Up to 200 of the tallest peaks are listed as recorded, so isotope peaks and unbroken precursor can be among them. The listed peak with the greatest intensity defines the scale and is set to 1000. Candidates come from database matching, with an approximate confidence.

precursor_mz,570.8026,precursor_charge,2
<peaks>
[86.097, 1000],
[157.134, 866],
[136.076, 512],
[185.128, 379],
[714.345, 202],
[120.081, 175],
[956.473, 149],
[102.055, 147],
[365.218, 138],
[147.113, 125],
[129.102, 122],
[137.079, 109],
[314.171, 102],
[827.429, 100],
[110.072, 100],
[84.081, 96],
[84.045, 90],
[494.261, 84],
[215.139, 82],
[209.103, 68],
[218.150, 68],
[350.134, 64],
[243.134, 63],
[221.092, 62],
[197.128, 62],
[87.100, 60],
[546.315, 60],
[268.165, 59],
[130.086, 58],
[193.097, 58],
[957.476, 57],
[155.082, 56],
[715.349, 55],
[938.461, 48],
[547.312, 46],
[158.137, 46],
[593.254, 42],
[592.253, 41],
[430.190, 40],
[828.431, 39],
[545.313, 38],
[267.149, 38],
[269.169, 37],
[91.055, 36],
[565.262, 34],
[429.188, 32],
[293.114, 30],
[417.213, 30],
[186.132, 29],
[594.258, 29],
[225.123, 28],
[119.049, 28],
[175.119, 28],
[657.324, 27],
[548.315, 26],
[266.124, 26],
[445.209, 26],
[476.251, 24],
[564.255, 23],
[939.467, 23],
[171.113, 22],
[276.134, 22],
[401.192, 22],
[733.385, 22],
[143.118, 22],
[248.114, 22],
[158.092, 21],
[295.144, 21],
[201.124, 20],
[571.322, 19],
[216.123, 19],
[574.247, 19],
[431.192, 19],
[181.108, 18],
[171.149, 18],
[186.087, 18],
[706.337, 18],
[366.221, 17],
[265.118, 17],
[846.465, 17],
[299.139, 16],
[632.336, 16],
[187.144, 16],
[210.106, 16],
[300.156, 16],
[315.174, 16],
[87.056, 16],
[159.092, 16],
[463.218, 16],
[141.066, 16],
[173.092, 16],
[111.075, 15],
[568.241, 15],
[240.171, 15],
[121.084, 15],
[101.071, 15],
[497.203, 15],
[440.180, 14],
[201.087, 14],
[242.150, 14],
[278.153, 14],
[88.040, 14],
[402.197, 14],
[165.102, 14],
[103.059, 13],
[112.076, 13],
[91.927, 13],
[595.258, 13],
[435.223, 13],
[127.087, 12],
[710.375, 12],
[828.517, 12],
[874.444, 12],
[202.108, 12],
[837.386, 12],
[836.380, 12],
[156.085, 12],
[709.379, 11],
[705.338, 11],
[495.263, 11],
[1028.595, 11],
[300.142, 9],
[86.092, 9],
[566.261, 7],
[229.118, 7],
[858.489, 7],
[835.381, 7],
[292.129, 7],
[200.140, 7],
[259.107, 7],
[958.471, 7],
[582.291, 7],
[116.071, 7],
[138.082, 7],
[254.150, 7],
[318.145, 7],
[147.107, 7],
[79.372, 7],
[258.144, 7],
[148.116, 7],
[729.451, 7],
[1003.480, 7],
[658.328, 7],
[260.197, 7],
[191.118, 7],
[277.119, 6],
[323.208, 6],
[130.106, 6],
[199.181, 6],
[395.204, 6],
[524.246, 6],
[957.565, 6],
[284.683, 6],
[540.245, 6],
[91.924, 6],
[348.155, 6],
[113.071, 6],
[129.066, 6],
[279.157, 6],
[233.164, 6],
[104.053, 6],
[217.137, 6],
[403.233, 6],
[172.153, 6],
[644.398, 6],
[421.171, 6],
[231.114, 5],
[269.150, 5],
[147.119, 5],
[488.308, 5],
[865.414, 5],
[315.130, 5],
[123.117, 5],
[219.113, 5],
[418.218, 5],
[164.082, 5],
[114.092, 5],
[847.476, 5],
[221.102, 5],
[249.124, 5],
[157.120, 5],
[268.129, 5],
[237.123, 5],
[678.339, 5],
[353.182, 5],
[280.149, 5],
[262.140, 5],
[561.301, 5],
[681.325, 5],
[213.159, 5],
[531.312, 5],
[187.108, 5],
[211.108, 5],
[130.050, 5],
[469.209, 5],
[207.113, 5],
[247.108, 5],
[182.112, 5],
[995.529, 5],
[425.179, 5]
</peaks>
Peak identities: 147.113: y1, 218.150: y2, 365.218: y3, 494.261: y4, 657.324: y5, 714.345: y6, 827.429: y7, 956.473: y8, 185.128: b2, 314.171: b3, 129.102: y1-H2O, 130.086: y1-NH3, 200.140: y2-H2O, 201.124: y2-NH3, 476.251: y4-H2O, 938.461: y8-H2O, 157.134: a2, 143.118: LG-CO internal, 171.113: LG internal, 191.118: FA-CO internal, 193.097: GY-CO internal, 215.139: IE-CO internal, 219.113: FA internal, 221.092: GY internal, 225.123: IE-H2O internal, 243.134: IE internal, 249.124: EF-CO internal, 259.107: EF-H2O internal, 265.118: YE-CO internal, 277.119: EF internal, 293.114: YE internal, 300.156: ELG internal, 348.155: EFA internal, 350.134: GYE internal, 440.180: YEF internal, 463.218: ELGY internal, 497.203: GYEF internal, 84.045: Imm-E-H2O, 84.081: Imm-K-NH3, 86.097: Imm-L/I, 102.055: Imm-E, 120.081: Imm-F, 136.076: Imm-Y, 87.100: Imm-L/I iso1, 103.059: Imm-E iso1, 121.084: Imm-F iso1, 130.106: y1-H2O iso1, 137.079: Imm-Y iso1, 138.082: Imm-Y iso2, 148.116: y1 iso1, 158.137: a2 iso1, 186.132: b2 iso1, 315.174: b3 iso1, 366.221: y3 iso1, 495.263: y4 iso1, 658.328: y5 iso1, 715.349: y6 iso1, 828.431: y7 iso1, 939.467: y8-H2O iso1, 957.476: y8 iso1, 958.471: y8 iso2
Best candidate: AIELGYEFAK
Estimated probability: 99%
Also possible: none
Molecular formula: C54H81N11O16
Calculated mass: 1139.5863 Da
Precursor error: +3.8 ppm
Matched intensity: 72%
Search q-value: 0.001
Protein: Ketoisovalerate oxidoreductase subunit VorA (VOR) (2-oxoisovalerate oxidoreductase alpha chain) (2-oxoisovalerateferredoxin reductase subunit alpha) (COPRO5265_0787, B5Y8N7)
Residues: 170-179
Measured neutral mass: 1139.591 Da
Order taken from the database: A1-I2

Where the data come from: Experimental condition: organism: SEM1b microbial consortium (Ruminiclostridium thermocellum, Coprothermobacter proteolyticus, Methanothermobacter thermautotrophicus and others); material: cells from culture; medium: spruce cellulose medium; time: 13 h. Peptides were produced with trypsin as the protease. Measured on Q Exactive (HCD).